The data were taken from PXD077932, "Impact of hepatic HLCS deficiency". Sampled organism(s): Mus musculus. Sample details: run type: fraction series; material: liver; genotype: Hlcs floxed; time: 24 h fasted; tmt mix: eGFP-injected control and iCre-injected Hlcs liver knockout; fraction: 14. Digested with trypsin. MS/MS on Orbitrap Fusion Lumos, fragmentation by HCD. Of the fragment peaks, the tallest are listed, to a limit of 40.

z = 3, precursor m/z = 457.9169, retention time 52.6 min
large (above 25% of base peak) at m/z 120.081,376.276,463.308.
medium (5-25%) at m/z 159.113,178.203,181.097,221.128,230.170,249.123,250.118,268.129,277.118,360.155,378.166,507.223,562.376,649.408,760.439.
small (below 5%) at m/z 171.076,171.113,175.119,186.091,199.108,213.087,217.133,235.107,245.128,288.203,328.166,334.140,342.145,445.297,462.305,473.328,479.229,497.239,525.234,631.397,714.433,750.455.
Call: FETFPTSVSK(+229.16)
P(correct): 0.99
Other candidates: none in contention
Monoisotopic mass: 1370.7285 Da
Error: +0.3 ppm
Intensity explained: 81%
Cleavages seen: 8 of 9
Precursor neutral mass: 1370.729 Da
Matched peaks:
m/z 463.308: y2
m/z 120.081: F immonium
m/z 376.276: y1
m/z 360.155: b3-H2O
m/z 249.123: a2
m/z 277.118: b2
m/z 230.170: tag ion
m/z 378.166: b3
m/z 649.408: y4
m/z 562.376: y3
m/z 181.097: PT-H2O internal
m/z 507.223: b4-H2O
m/z 171.113: PT-CO internal
m/z 199.108: PT internal
m/z 750.455: y5
m/z 631.397: y4-H2O
m/z 497.239: a4
m/z 217.133: FP-CO internal
m/z 525.234: b4
m/z 245.128: FP internal
m/z 445.297: y2-H2O